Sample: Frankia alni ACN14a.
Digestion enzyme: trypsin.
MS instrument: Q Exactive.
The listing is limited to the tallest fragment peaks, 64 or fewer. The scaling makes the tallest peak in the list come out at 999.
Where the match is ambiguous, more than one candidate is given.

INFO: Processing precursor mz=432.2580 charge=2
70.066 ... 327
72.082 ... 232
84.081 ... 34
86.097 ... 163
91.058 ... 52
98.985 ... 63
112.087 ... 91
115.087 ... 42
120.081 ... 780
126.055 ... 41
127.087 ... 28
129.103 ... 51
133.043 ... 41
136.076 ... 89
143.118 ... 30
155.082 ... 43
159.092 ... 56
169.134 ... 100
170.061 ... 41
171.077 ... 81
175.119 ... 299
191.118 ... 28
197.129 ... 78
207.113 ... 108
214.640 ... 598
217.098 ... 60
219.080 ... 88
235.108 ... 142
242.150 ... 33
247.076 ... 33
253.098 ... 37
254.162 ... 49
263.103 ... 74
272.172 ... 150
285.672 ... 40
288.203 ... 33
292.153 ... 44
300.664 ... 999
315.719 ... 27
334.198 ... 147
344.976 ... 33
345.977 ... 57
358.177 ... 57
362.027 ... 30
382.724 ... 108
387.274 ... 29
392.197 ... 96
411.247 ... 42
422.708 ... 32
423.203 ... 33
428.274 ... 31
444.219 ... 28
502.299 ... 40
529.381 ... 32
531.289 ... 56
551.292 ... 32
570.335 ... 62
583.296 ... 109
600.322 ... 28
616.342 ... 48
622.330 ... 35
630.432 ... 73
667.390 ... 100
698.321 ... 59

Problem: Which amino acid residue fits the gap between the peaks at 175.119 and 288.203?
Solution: The distance between the peaks is 113.084, which fits the residue mass of leucine or isoleucine (L/I), 113.084.

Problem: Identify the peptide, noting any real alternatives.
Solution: VPPPGAGLR, fairly high, 95%

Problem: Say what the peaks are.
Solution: 175.119: y1, 288.203: y2, 570.335: y6, 285.672: y6^2, 667.390: y7, 334.198: y7^2, 382.724: y8^2, 197.129: b2, 169.134: a2, 242.150: internal-AGL, 70.066: imm P, 72.082: imm V, 86.097: imm L/I, 112.087: imm R-NH3

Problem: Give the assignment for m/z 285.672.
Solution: What appears at m/z 285.672 is y6^2, namely the last 6 residues (PGAGLR), charge 2+.